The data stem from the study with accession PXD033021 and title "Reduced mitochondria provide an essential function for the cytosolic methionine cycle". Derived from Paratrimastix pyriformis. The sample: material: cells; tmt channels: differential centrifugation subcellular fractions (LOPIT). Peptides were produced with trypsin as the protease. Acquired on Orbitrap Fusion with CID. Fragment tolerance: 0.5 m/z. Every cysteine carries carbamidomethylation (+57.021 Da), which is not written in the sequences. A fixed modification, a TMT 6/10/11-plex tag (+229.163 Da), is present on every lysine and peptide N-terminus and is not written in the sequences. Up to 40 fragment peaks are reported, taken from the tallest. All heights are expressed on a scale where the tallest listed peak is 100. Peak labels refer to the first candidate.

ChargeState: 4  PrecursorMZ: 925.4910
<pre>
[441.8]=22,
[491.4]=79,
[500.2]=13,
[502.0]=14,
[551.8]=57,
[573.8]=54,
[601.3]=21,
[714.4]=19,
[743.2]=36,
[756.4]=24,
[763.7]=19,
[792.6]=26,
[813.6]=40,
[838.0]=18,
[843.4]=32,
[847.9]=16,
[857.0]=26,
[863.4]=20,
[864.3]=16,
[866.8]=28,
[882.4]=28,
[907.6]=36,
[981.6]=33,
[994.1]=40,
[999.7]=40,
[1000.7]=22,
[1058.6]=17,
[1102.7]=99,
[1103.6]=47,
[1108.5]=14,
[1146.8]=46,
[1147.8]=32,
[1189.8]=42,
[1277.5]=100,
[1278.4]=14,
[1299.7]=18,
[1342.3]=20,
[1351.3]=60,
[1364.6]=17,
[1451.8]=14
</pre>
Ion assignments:
763.7 → y6
1102.7 → y9
551.8 → y9++
1189.8 → y10
994.1 → y17++
1058.6 → y18++
1108.5 → y19++
1277.5 → y22++
601.3 → b5
714.4 → b6
813.6 → b7
999.7 → b9
1146.8 → b10
792.6 → b14++
857.0 → b15++
1000.7 → b9 isotope
1103.6 → y9 isotope
1147.8 → b10 isotope
ID: GTAAALVSVFPQIVEEPDLDDLSPEINFIVDR, good
PTMs: only the fixed ones | Molecular formula: C164[13C]4H265N38[15N]O54 | Calculated monoisotopic mass: 3697.9294 Da | Matched intensity: 54% | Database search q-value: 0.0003 | Organism: Paratrimastix pyriformis | Precursor neutral mass: 3697.935 Da | Stretches of unproven order: G1-A5, S8-V9, P11-I13, E16-L22, P24-I26, N27-R32